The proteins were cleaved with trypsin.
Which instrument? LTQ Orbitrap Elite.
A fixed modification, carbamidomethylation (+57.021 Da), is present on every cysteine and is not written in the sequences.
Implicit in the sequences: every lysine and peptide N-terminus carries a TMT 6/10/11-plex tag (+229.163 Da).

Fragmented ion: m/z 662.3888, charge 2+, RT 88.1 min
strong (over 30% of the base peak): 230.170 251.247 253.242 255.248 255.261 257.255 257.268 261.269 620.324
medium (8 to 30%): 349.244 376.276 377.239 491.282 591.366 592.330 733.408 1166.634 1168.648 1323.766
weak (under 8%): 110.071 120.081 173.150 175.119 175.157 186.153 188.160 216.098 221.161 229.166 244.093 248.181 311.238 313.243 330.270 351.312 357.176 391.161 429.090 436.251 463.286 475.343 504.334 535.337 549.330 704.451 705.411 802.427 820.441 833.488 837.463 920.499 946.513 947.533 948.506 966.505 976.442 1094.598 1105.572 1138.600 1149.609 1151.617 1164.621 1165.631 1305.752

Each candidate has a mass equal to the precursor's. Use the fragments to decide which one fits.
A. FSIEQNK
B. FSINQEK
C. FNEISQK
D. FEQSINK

C, which is FNEISQK. How many b and y ions match? 4 for A, 4 for B, 12 for C and 4 for D.

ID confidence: 99%
Explained peaks: 376.276 y1; 504.334 y2; 591.366 y3; 704.451 y4; 833.488 y5; 947.533 y6; 377.239 b1; 491.282 b2; 620.324 b3; 733.408 b4; 820.441 b5; 948.506 b6; 802.427 b5-18; 349.244 a1; 463.286 a2; 592.330 a3; 705.411 a4; 920.499 a6; 1323.766 precursor; 120.081 immonium F; 230.170 intact tag